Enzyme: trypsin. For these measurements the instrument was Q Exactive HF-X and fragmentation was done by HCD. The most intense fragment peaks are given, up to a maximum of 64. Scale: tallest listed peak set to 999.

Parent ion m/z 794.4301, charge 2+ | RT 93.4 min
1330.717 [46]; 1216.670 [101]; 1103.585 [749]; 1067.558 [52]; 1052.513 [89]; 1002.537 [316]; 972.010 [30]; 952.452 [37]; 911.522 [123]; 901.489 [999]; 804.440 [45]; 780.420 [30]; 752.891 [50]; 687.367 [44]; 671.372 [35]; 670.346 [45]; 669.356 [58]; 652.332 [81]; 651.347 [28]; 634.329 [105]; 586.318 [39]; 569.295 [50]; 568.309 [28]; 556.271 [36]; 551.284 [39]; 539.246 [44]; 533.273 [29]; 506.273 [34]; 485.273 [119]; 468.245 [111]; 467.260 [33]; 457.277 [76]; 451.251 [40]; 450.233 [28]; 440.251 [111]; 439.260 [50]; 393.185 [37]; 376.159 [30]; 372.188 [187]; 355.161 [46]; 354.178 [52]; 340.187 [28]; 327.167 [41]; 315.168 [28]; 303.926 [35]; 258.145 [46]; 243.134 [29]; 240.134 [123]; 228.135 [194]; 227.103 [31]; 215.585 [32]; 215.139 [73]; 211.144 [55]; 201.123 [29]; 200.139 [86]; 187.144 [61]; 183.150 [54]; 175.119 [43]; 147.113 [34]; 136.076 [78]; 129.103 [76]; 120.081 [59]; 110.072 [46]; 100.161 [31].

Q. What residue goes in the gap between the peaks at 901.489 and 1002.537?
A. For a gap of 101.048, the match is threonine (T), with residue mass 101.048.

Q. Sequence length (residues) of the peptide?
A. 14 residues long.

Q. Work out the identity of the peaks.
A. {"175.119": "y1", "187.144": "int. IT-28", "200.139": "int. LN-28", "201.123": "int. SL", "215.139": "int. IT", "228.135": "int. LN", "240.134": "b3-18", "258.145": "b3", "315.168": "int. SLN", "354.178": "b4-18", "355.161": "b4-17", "372.188": "b4", "376.159": "y2-17", "393.185": "y2", "451.251": "y7(2+)", "457.277": "a5", "467.260": "b5-18", "468.245": "b5-17", "485.273": "b5", "506.273": "y3", "568.309": "b6-18", "569.295": "b6-17", "586.318": "b6", "634.329": "y4", "669.356": "b7-18", "670.346": "b7-17", "687.367": "b7", "804.440": "y6", "901.489": "y7", "1002.537": "y8", "1103.585": "y9", "1216.670": "y10", "1330.717": "y11"}

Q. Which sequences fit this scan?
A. GSLNITTPGIQIW(+31.99)R
Confidence in the match: 90%

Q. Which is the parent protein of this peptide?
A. Villin-1 (Vil1, Q62468), residues 10 to 23.

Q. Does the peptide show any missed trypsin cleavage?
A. Zero missed sites.